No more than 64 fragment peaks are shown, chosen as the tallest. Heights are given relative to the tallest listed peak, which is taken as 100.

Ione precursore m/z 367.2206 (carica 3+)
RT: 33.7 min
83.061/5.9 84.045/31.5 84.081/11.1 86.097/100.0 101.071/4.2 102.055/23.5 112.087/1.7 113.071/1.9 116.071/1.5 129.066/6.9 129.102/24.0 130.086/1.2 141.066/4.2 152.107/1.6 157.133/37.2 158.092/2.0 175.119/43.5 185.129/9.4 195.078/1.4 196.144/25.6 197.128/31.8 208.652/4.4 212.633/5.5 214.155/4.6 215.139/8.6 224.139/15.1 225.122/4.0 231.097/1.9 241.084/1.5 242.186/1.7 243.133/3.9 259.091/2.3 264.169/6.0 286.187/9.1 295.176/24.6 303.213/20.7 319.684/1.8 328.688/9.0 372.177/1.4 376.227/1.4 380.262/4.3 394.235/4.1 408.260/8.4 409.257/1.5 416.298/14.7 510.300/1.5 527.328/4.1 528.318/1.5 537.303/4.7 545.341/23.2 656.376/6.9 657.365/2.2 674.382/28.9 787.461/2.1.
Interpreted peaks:
175.119  y(1)
303.213  y(2)
416.298  y(3)
208.652  y(3)++
545.341  y(4)
787.461  y(6)
394.235  y(6)++
158.092  y(1)-NH3
286.187  y(2)-NH3
527.328  y(4)-H2O
528.318  y(4)-NH3
264.169  y(4)-H2O++
224.139  b(2)-H2O
225.122  b(2)-NH3
295.176  b(3)-H2O
537.303  b(5)-H2O
214.155  a(2)
215.139  internal EL-CO
242.186  internal LK
243.133  internal EL
372.177  internal ELE
84.045  imm. E-H2O
84.081  imm. K-NH3
86.097  imm. L/I
101.071  imm. Q
102.055  imm. E
112.087  imm. R-NH3
Sequence: IQAELELKR (0.60) / QIAELELKR (0.25) / IQALEELKR (0.10)
Measured neutral mass: 1098.640 Da

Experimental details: Taxonomy: Hyphomicrobium sp. MC8b. Experimental condition: strain: MC8b; material: cells; medium: mineral minimal medium; time: exponential phase; genome: PRJEB40967. Proteolytic enzyme: trypsin. Acquisition was done on Q Exactive HF.